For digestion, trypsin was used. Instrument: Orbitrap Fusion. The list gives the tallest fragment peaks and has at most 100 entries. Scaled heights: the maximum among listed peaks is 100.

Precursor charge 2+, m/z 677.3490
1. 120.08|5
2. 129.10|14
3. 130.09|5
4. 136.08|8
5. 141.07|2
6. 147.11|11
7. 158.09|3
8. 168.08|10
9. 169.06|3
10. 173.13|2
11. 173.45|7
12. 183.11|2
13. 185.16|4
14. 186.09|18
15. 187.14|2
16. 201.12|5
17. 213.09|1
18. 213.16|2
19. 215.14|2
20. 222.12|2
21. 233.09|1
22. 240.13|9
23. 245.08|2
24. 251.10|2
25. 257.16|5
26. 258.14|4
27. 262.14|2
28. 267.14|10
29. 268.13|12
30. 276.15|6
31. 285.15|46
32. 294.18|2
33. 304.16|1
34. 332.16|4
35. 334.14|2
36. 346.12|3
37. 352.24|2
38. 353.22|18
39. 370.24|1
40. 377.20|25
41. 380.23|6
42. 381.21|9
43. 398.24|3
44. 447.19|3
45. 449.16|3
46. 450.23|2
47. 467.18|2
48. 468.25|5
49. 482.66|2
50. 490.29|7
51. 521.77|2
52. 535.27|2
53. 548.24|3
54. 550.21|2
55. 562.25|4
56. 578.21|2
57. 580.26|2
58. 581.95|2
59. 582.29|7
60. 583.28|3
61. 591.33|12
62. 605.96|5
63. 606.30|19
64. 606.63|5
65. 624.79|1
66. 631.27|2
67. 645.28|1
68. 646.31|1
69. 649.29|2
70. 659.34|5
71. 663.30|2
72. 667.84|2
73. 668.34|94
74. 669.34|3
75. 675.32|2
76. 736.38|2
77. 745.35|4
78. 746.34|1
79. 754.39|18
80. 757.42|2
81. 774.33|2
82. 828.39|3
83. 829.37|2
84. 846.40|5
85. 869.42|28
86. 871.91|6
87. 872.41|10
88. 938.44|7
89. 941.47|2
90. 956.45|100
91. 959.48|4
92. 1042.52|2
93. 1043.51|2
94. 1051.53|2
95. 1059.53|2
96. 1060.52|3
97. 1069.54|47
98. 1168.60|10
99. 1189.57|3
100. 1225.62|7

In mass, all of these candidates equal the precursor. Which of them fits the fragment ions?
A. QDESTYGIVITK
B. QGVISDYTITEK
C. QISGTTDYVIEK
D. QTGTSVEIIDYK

B, QGVISDYTITEK. Matching the b and y ions to the spectrum gives 2 for A, 15 for B, 3 for C and 2 for D.

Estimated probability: 0.99
Peak labels: 956.45 (y(8)), 668.34 (p-H2O++), 1069.54 (y(9)), 285.15 (b(3)), 869.42 (y(7)), 377.20 (y(3)), 754.39 (y(6)), 186.09 (b(2)), 129.10 (y(1)-H2O), 268.13 (b(3)-NH3), 591.33 (y(5)), 147.11 (y(1)), 267.14 (b(3)-H2O), 168.08 (b(2)-H2O), 1168.60 (y(10)), 381.21 (b(4)-NH3), 136.08 (imm(Y)), 490.29 (y(4)), 938.44 (y(8)-H2O), 582.29 (b(6)-H2O), 1225.62 (y(11)), 380.23 (b(4)-H2O), 276.15 (y(2)), 201.12 (IS internal), 846.40 (b(8)-H2O), 468.25 (b(5)-NH3), 130.09 (y(1)-NH3), 257.16 (a(3)), 185.16 (VI-CO internal), 959.48 (b(9)-H2O), 258.14 (y(2)-H2O), 745.35 (b(7)-H2O), 1189.57 (b(11)-H2O), 158.09 (a(2)), 169.06 (b(2)-NH3), 398.24 (b(4)), 1060.52 (b(10)-H2O), 173.13 (IS-CO internal), 183.11 (IS-H2O internal), 467.18 (SDYT internal), 1051.53 (y(9)-H2O), 213.16 (VI internal), 736.38 (y(6)-H2O), 535.27 (y(9)++), 215.14 (TI internal), 187.14 (TI-CO internal), 370.24 (a(4)), 746.34 (b(7)-NH3)